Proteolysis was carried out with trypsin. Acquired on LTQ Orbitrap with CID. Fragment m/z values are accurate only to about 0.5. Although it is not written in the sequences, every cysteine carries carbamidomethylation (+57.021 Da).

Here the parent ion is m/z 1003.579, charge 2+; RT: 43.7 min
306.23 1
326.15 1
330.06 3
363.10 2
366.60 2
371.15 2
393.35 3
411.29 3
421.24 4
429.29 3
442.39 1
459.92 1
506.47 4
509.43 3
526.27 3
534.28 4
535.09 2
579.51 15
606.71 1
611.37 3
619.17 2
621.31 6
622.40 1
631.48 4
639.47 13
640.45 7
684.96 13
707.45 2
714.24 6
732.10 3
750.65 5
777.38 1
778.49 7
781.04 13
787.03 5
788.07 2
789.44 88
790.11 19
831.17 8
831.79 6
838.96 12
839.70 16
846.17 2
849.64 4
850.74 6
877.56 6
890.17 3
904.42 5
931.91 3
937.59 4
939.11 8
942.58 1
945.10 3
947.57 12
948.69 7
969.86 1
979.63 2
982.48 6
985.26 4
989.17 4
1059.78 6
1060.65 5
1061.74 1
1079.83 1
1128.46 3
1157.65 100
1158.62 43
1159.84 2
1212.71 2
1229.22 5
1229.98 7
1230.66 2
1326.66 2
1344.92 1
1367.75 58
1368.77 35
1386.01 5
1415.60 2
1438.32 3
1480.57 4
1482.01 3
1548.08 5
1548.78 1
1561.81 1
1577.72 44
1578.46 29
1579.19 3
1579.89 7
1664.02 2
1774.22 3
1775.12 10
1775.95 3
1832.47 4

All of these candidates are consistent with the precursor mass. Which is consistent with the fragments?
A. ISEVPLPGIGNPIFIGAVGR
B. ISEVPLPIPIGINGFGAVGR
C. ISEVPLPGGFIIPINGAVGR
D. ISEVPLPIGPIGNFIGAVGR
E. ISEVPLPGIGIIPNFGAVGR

Answer B: ISEVPLPIPIGINGFGAVGR. For the b and y ions, the match counts are 12 for A, 22 for B, 13 for C, 16 for D and 13 for E.

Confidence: 99%
Fragment annotation: 330.06 = b3 | 411.29 = b4-H2O | 429.29 = b4 | 526.27 = b5 | 579.51 = y12++ | 611.37 = a6 | 621.31 = b6-H2O | 622.40 = b6-H2O isotope | 639.47 = b6 | 640.45 = b6 isotope | 789.44 = y16++ | 838.96 = y17++ | 849.64 = b8 | 947.57 = y10 | 948.69 = y10 isotope | 1059.78 = b10 | 1157.65 = y12 | 1158.62 = y12 isotope | 1229.98 = b12 | 1367.75 = y14 | 1368.77 = y14 isotope | 1548.08 = b15 | 1577.72 = y16 | 1775.12 = b18 | 1775.95 = b18 isotope